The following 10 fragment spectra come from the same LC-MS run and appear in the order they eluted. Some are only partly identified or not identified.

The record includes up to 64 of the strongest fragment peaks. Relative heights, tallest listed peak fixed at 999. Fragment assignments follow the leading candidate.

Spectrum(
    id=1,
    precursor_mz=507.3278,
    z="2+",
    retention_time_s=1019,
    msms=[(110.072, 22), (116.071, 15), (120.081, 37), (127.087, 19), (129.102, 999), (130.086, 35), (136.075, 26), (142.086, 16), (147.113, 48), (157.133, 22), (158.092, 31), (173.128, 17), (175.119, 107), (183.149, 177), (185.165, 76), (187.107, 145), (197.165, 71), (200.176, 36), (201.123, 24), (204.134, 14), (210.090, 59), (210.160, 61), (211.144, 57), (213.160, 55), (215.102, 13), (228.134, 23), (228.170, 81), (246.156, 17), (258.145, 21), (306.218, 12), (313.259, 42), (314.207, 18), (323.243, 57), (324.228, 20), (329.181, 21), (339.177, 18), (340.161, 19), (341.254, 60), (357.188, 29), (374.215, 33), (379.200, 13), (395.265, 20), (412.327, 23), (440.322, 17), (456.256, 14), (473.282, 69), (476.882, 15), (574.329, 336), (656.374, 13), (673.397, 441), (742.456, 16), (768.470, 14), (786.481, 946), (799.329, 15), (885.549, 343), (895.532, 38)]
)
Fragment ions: {"y1-NH3+": 158.092, "internal VT-CO": 173.128, "y1+": 175.119, "internal VI-CO": 185.165, "a2+": 200.176, "internal VT": 201.123, "b2-H2O+": 210.160, "b2-NH3+": 211.144, "internal VI": 213.160, "internal VQ": 228.134, "b2+": 228.170, "y2+": 246.156, "a3+": 313.259, "internal IVT": 314.207, "b3-H2O+": 323.243, "b3-NH3+": 324.228, "internal TVQ": 329.181, "b3+": 341.254, "y3-NH3+": 357.188, "y3+": 374.215, "a4+": 412.327, "b4+": 440.322, "y4-NH3+": 456.256, "y4+": 473.282, "y5+": 574.329, "y6-NH3+": 656.374, "y6+": 673.397, "y7-H2O+": 768.470, "y7+": 786.481, "y8+": 885.549}
Assignment: KVIVTVQAR (prob. 0.99)
Chemical formula: C45H84N14O12 | Matched intensity: 62% | Precursor neutral mass: 1012.641 Da

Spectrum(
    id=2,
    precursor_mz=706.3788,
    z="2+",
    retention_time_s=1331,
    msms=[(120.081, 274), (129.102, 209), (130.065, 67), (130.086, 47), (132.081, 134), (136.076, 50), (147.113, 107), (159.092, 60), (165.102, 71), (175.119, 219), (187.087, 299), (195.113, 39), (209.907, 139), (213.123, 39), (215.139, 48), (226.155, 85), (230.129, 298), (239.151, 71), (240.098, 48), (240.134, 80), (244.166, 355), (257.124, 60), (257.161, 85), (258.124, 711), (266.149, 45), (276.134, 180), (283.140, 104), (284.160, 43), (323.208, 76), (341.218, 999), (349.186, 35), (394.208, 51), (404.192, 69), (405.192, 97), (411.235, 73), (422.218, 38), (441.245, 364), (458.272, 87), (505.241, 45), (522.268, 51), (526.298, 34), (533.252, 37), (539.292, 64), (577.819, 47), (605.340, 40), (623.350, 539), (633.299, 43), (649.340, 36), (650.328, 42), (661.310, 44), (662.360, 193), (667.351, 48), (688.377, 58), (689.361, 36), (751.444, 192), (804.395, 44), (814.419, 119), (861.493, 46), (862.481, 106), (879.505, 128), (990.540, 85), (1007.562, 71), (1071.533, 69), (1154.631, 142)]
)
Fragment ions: {"imm(F)": 120.081, "y1-H2O+": 129.102, "y1-NH3+": 130.086, "y1+": 147.113, "imm(W)": 159.092, "internal PP": 195.113, "y2-H2O+": 226.155, "a2+": 230.129, "y2+": 244.166, "internal QQ": 257.124, "internal QK": 257.161, "b2+": 258.124, "internal FQ": 276.134, "internal PGQ": 283.140, "y3-H2O+": 323.208, "y3+": 341.218, "internal FQQ": 404.192, "b3+": 405.192, "internal QKPG": 411.235, "y5+": 526.298, "b4+": 533.252, "y10++": 577.819, "y6+": 623.350, "b5+": 661.310, "y7+": 751.444, "y8-NH3+": 862.481, "y8+": 879.505, "y9-NH3+": 990.540, "y9+": 1007.562, "b9+": 1071.533, "y10+": 1154.631}
Assignment: AWFQQKPGQPPK (prob. 0.99)
Chemical formula: C67H98N18O16 | Matched intensity: 66% | Precursor neutral mass: 1410.743 Da

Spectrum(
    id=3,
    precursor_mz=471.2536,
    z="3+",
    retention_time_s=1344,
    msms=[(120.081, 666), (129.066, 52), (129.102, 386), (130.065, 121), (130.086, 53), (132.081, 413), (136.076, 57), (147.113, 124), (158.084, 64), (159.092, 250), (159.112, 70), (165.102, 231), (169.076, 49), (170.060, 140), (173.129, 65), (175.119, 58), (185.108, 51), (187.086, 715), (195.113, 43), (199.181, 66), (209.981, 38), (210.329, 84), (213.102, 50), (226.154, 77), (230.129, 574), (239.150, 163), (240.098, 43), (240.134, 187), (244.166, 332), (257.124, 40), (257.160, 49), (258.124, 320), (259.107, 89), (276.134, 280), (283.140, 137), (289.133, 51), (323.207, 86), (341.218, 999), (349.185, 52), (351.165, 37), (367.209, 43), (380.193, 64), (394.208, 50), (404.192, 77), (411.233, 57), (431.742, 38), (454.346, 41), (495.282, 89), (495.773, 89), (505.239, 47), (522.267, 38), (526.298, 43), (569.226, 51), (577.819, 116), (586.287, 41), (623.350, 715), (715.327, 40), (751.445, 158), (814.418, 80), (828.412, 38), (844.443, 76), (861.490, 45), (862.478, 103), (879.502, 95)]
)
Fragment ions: {"imm(F)": 120.081, "y1-H2O+": 129.102, "y1-NH3+": 130.086, "y1+": 147.113, "imm(W)": 159.092, "internal PP": 195.113, "y2-H2O+": 226.154, "a2+": 230.129, "y2+": 244.166, "internal QQ": 257.124, "internal QK": 257.160, "b2+": 258.124, "internal FQ": 276.134, "internal PGQ": 283.140, "y3-H2O+": 323.207, "y3+": 341.218, "internal PGQP": 380.193, "internal FQQ": 404.192, "internal QKPG": 411.233, "y8-NH3++": 431.742, "y9-NH3++": 495.773, "y5+": 526.298, "y10++": 577.819, "y6+": 623.350, "y7+": 751.445, "y8-NH3+": 862.478, "y8+": 879.502}
Assignment: AWFQQKPGQPPK (prob. 0.98)
Chemical formula: C67H98N18O16 | Matched intensity: 62% | Precursor neutral mass: 1410.739 Da

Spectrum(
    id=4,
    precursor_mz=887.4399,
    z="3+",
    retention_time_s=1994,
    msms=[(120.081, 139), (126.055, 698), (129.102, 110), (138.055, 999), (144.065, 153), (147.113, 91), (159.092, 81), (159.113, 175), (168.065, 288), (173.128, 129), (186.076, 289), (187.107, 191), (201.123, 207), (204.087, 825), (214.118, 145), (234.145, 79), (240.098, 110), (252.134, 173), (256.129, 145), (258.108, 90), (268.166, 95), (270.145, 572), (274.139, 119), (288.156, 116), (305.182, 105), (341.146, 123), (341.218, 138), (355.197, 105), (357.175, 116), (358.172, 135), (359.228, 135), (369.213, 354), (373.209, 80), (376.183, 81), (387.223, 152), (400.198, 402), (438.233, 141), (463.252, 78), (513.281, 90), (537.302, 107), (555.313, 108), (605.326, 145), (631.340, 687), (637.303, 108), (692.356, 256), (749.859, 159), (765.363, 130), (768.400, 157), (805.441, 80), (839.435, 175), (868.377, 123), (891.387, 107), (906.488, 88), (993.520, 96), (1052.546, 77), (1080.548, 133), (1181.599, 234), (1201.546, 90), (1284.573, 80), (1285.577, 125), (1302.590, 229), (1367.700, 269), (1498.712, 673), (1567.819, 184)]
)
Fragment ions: {"y1-H2O+": 129.102, "y1+": 147.113, "a2+": 173.128, "b2+": 201.123, "internal SSV-H2O": 256.129, "b3-H2O+": 270.145, "internal SSV": 274.139, "b3+": 288.156, "a4+": 359.228, "b4-H2O+": 369.213, "internal SSVV": 373.209, "b4+": 387.223, "y4+": 463.252, "b6-H2O+": 555.313, "y6+": 631.340, "y14++": 749.859, "y7+": 768.400, "y8+": 839.435, "y10+": 1052.546, "y11+": 1201.546, "y12-H2O+": 1284.573, "y12-H2O+ iso1": 1285.577, "y12+": 1302.590, "y14+": 1498.712}
Assignment: LSSVVSVTSSSQPVTC(mmts)NVAHPATNTK (prob. 0.90)
Chemical formula: C110H186N32O40S2 | Matched intensity: 38% | Precursor neutral mass: 2659.298 Da

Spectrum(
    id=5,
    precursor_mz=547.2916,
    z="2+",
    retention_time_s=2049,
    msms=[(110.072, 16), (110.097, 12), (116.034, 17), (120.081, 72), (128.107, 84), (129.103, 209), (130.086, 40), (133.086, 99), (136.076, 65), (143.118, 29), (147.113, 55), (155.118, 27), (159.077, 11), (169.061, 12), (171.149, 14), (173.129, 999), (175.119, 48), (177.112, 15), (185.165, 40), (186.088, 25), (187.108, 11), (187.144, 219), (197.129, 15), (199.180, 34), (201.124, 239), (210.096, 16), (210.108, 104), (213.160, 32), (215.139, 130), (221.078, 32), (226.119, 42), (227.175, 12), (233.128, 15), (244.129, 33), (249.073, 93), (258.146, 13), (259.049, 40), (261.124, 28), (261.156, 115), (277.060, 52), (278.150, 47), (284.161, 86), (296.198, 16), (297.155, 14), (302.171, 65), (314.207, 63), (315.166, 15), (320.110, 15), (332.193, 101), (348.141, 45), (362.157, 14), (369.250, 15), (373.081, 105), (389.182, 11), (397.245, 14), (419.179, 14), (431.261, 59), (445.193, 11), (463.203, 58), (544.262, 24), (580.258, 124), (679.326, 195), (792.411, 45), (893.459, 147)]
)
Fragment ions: {"y1-H2O+": 129.103, "y1-NH3+": 130.086, "y1+": 147.113, "a2+": 173.129, "internal IV-CO": 185.165, "internal AN": 186.088, "internal TI-CO": 187.144, "internal TI-H2O": 197.129, "b2+": 201.124, "internal IV": 213.160, "internal TI": 215.139, "internal VC(mmts)-CO": 221.078, "y2-NH3+": 244.129, "internal VC(mmts)": 249.073, "y2+": 261.156, "b3-H2O+": 284.161, "internal VTI-H2O": 296.198, "b3+": 302.171, "internal VTI": 314.207, "y3-NH3+": 315.166, "internal C(mmts)VA": 320.110, "y3+": 332.193, "internal VC(mmts)V": 348.141, "internal IVC(mmts)": 362.157, "b4-H2O+": 397.245, "internal VC(mmts)VA": 419.179, "y4+": 431.261, "internal TIVC(mmts)": 463.203, "y5+": 580.258, "y6+": 679.326, "y7+": 792.411, "y8+": 893.459}
Assignment: TVTIVC(mmts)VANK (prob. 0.99)
Chemical formula: C46H84N12O14S2 | Matched intensity: 75% | Precursor neutral mass: 1092.569 Da

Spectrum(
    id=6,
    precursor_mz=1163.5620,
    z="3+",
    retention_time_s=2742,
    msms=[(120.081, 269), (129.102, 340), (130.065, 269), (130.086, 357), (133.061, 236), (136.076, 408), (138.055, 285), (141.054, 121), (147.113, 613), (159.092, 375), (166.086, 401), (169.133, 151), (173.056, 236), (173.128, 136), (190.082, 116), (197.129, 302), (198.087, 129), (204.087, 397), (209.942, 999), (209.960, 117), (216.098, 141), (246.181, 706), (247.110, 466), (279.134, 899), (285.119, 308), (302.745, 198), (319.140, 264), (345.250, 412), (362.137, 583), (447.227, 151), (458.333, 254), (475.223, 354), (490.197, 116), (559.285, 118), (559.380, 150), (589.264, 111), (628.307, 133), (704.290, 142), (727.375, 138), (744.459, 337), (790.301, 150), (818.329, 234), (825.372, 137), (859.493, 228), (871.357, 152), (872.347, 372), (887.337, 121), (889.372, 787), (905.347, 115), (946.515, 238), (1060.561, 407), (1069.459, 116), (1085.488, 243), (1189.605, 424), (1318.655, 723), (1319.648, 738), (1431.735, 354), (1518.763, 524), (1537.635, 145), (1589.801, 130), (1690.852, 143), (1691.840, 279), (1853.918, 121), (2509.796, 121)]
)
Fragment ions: {"imm(F)": 120.081, "y1-H2O+": 129.102, "y1-NH3+": 130.086, "imm(Y)": 136.076, "y1+": 147.113, "internal PV-CO": 169.133, "y3++": 173.128, "internal PV": 197.129, "internal SQ-H2O": 198.087, "internal SQ": 216.098, "y2+": 246.181, "b2+": 247.110, "y3+": 345.250, "b3+": 362.137, "a4+": 447.227, "y4+": 458.333, "b4+": 475.223, "internal M(ox)DIN": 490.197, "internal PVFSQ": 559.285, "y5+": 559.380, "b5+": 589.264, "b6+": 704.290, "y7+": 744.459, "b7+": 818.329, "b8-CH4SO+": 825.372, "y8+": 859.493, "b8-H2O+": 871.357, "b8-NH3+": 872.347, "b8+": 889.372, "y9+": 946.515, "y10+": 1060.561, "b10+": 1085.488, "y11+": 1189.605, "y12+": 1318.655, "y12+ iso1": 1319.648, "y13+": 1431.735, "y14+": 1518.763, "y15+": 1589.801, "y16+": 1690.852, "y17+": 1853.918}
Assignment: VM(ox)DINDNAPVFSQSVYTASIEENSDANTLVVK selected as M+2 (prob. 0.98)
Chemical formula: C149H236N38O56S | Matched intensity: 66% | Precursor neutral mass: 3487.664 Da (M+2 peak)

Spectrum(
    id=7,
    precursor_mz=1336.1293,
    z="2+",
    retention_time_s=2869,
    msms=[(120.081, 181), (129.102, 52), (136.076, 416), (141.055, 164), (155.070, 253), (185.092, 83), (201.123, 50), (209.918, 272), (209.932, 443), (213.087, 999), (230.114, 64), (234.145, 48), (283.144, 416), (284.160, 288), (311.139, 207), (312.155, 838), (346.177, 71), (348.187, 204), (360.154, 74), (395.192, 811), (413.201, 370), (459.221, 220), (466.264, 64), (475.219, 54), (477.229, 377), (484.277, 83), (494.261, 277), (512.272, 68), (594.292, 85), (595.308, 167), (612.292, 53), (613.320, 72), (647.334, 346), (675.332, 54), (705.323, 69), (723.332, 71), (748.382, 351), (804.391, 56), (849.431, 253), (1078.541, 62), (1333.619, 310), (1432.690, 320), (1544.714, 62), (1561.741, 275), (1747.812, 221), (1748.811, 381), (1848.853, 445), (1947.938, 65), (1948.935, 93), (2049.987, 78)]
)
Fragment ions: -
Assignment: unidentified
Precursor neutral mass: 2670.244 Da

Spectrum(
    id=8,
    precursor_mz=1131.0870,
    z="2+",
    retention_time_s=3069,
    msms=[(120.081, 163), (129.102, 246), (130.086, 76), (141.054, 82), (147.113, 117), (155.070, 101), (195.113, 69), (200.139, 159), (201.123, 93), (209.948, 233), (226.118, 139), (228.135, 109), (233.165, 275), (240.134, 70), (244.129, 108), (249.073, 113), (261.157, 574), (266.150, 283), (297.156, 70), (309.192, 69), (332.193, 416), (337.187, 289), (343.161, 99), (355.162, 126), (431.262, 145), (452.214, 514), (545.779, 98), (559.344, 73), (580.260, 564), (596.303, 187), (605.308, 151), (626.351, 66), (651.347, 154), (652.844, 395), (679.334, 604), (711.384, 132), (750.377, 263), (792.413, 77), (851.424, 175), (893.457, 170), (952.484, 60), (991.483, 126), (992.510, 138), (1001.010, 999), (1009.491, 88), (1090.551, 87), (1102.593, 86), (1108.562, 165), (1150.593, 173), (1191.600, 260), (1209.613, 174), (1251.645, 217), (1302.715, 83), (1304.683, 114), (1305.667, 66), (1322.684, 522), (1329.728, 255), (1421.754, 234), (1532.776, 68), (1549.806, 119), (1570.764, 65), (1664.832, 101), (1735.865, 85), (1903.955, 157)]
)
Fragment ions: {"imm(F)": 120.081, "y1-H2O+": 129.102, "y1-NH3+": 130.086, "y1+": 147.113, "internal PP": 195.113, "internal QV-CO": 200.139, "internal TV": 201.123, "internal QV": 228.135, "a2+": 233.165, "internal PAA": 240.134, "y2-NH3+": 244.129, "internal VC(mmts)": 249.073, "b2+": 261.157, "internal PPA": 266.150, "y3+": 332.193, "internal PPAA": 337.187, "internal DQV": 343.161, "internal PAAD": 355.162, "y4+": 431.262, "internal PPAAD": 452.214, "y5+": 580.260, "y13-H2O++": 652.844, "y6+": 679.334, "y14++": 711.384, "y7+": 792.413, "y8+": 893.457, "y19++": 952.484, "y9+": 992.510, "y20++": 1001.010, "y11+": 1150.593, "y12+": 1251.645, "y13-H2O+": 1304.683, "y13-NH3+": 1305.667, "y13+": 1322.684, "y14+": 1421.754, "y15-NH3+": 1532.776, "y15+": 1549.806, "y16+": 1664.832, "y17+": 1735.865, "y19+": 1903.955}
Assignment: IFPPAADQVATGTVTIVC(mmts)VANK (prob. 0.99)
Chemical formula: C100H165N25O30S2 | Matched intensity: 74% | Precursor neutral mass: 2260.159 Da

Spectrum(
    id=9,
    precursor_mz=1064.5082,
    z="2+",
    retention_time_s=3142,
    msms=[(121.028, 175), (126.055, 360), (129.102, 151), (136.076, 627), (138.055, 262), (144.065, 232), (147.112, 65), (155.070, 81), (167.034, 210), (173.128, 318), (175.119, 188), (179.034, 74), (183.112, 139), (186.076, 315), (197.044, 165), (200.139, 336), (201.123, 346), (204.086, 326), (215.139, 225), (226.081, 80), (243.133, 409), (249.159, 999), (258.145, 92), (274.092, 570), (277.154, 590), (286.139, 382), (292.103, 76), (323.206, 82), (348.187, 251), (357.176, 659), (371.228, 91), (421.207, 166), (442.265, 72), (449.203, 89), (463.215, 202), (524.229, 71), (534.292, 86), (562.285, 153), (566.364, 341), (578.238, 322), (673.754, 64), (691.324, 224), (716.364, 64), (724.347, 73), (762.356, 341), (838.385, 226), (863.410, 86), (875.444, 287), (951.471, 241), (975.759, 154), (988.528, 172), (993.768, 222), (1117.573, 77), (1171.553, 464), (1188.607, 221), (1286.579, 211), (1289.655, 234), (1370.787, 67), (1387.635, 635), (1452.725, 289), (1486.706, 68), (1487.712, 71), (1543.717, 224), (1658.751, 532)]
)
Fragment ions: {"imm(Y)": 136.076, "y1+": 175.119, "a2+": 215.139, "b2+": 243.133, "internal GVT": 258.145, "internal IN(deam)G": 286.139, "b3+": 357.176, "internal DGYL": 449.203, "y4+": 524.229, "y6+": 724.347, "y7+": 838.385, "y8+": 951.471, "y10+": 1171.553, "y11+": 1286.579, "y12+": 1387.635, "y13+": 1486.706, "y13+ iso1": 1487.712, "y14+": 1543.717, "y15+": 1658.751}
Assignment: LENIN(deam)GVTDGYLNSLC(mmts)TVR (prob. 0.90)
Chemical formula: C89H146N24O32S2 | Matched intensity: 35% | Precursor neutral mass: 2127.002 Da

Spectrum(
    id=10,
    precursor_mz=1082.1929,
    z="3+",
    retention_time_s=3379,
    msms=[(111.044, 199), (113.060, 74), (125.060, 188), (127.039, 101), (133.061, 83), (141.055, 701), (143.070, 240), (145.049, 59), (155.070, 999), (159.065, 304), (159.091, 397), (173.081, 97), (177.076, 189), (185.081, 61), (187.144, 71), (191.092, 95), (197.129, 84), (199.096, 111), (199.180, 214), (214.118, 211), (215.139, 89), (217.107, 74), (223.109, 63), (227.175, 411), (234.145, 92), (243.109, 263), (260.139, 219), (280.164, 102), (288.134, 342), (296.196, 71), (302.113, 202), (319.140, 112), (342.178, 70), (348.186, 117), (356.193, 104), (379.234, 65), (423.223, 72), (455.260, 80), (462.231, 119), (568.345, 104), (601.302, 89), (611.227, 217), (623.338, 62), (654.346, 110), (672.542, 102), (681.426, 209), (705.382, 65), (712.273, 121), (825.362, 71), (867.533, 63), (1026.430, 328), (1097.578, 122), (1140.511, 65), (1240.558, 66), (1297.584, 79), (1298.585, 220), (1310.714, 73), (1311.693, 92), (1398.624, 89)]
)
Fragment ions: {"a2+": 199.180, "y4-NH3++": 223.109, "b2+": 227.175, "y2+": 234.145, "internal VNQ": 342.178, "y3+": 348.186, "internal NQL": 356.193, "internal LVNQ": 455.260, "y4+": 462.231, "b5+": 568.345, "y5+": 611.227, "b6+": 681.426, "y6+": 712.273, "y7+": 825.362, "b8+": 867.533, "y9+": 1026.430, "b10+": 1097.578, "y11+": 1240.558, "y12+": 1297.584, "y12+ iso1": 1298.585, "b12+": 1310.714, "y13+": 1398.624}
Assignment: ILVNQLSVDDVNVLTC(mmts)ATGTLSNLTC(mmts)NNSK selected as M+3 (prob. 0.98)
Chemical formula: C133H229N37O48S4 | Matched intensity: 32% | Precursor neutral mass: 3243.557 Da (M+3 peak)

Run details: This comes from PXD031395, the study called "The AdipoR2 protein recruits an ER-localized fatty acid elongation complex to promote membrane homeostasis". Organisms in this study: Caenorhabditis elegans and Homo sapiens. The protease here was trypsin. Fragmentation mode: HCD.